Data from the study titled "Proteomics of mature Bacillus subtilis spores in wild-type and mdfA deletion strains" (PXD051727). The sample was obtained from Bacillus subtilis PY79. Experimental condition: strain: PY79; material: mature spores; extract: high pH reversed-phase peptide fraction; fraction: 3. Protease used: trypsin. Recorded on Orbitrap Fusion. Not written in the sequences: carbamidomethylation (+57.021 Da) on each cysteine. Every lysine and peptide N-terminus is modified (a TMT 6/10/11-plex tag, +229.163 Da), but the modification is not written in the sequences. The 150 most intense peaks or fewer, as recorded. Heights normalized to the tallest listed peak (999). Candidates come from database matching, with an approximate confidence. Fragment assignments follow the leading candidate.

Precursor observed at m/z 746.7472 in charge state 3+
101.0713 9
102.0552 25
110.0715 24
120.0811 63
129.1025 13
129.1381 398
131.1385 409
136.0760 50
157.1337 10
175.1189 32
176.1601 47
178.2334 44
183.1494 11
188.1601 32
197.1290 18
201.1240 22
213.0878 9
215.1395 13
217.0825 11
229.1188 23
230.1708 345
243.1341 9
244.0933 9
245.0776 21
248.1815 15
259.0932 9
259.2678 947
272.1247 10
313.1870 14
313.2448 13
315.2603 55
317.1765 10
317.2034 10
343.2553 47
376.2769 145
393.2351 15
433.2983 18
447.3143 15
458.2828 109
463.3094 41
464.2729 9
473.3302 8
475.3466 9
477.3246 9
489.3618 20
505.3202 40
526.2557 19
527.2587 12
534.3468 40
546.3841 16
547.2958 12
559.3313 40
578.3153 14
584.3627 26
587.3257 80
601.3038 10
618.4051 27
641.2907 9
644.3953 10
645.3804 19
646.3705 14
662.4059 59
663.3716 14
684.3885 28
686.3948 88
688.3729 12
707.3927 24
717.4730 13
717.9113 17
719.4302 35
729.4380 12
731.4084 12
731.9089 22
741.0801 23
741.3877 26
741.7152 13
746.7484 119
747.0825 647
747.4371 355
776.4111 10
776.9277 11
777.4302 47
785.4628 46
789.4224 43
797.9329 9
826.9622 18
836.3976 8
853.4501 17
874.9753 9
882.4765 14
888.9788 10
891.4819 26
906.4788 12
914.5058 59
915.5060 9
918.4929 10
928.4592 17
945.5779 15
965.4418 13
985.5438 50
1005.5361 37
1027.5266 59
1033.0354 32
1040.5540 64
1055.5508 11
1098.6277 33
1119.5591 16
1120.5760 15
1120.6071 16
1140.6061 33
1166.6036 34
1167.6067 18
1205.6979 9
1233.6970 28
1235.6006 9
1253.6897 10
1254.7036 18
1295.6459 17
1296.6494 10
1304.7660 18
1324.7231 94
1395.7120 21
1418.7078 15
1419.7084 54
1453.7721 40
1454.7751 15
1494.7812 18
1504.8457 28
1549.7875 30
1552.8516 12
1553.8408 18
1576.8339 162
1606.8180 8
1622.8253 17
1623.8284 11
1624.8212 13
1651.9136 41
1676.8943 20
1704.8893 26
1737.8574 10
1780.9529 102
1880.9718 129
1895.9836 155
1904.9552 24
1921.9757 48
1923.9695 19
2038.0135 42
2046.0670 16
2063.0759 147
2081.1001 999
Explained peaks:
m/z 131.14: reporter
m/z 129.14: reporter
m/z 230.17: intact tag
m/z 1576.83: b12
m/z 1895.98: y15
m/z 376.28: y1
m/z 746.75: p+++
m/z 458.28: b2
m/z 1780.95: y14
m/z 1324.72: y10
m/z 686.39: b4
m/z 587.33: b3
m/z 662.41: y4
m/z 914.51: b6
m/z 1027.53: y7
m/z 315.26: a1
m/z 985.54: b7
m/z 777.43: y5
m/z 343.26: b1
m/z 785.46: b5
m/z 1651.91: y13
m/z 463.31: y2
m/z 1453.77: y11
m/z 534.35: y3
m/z 559.33: a3
m/z 1098.63: b8
m/z 1140.61: y8
m/z 1704.89: b13
m/z 102.06: immonium E
m/z 741.08: p-NH3+++
m/z 1676.89: a13
m/z 645.38: y4-NH3
m/z 928.46: y6
m/z 1454.78: y11 isotope
m/z 882.48: y14-NH3++
m/z 1552.85: y12
m/z 776.93: y12++
m/z 644.40: y4-H2O
m/z 1253.69: y9
m/z 101.07: immonium Q
m/z 915.51: b6 isotope
Hits:
1. LDEVVEALIVEDQASK with a sodium ion in place of a proton (+21.982 Da); the site is not settled - 0.90